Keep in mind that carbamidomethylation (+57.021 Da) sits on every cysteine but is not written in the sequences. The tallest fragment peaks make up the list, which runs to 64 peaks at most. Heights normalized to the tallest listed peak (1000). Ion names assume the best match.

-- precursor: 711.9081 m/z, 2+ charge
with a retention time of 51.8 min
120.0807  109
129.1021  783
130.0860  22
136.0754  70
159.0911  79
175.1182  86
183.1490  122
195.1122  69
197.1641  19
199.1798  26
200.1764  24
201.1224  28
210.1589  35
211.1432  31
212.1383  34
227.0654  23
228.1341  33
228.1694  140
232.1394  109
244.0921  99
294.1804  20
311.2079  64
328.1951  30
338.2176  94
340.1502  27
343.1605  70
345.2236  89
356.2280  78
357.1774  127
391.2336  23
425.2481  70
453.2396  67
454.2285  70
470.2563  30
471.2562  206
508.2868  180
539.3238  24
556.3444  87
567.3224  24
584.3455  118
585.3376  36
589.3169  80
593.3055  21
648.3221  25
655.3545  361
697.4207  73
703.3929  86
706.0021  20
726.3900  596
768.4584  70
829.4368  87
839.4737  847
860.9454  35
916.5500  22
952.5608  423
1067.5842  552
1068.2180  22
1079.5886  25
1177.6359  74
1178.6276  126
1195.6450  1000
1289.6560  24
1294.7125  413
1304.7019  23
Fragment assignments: 175.1182 [y1] | 232.1394 [y2] | 345.2236 [y3] | 508.2868 [y4] | 655.3545 [y5] | 726.3900 [y6] | 839.4737 [y7] | 952.5608 [y8] | 1067.5842 [y9] | 1195.6450 [y10] | 1294.7125 [y11] | 228.1694 [b2] | 356.2280 [b3] | 471.2562 [b4] | 697.4207 [b6] | 768.4584 [b7] | 328.1951 [y3-17] | 1177.6359 [y10-18] | 589.3169 [y10-18^2] | 210.1589 [b2-18] | 211.1432 [b2-17] | 338.2176 [b3-18] | 453.2396 [b4-18] | 454.2285 [b4-17] | 200.1764 [a2] | 703.3929 [parent-17^2] | 228.1341 [internal-VQ] | 244.0921 [internal-QD] | 343.1605 [internal-VQD] | 357.1774 [internal-QDI] | 470.2563 [internal-QDIL] | 120.0807 [imm F] | 136.0754 [imm Y]
Peptide: KVQDILAFYLGR
Match probability: 99%
Modified residues: none | Calculated monoisotopic mass: 1421.8031 Da | Explained intensity: 75% | Order not fixed by the main ion series: none

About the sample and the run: The sample under study is from Homo sapiens. Tandem mass spectra were obtained by HCD.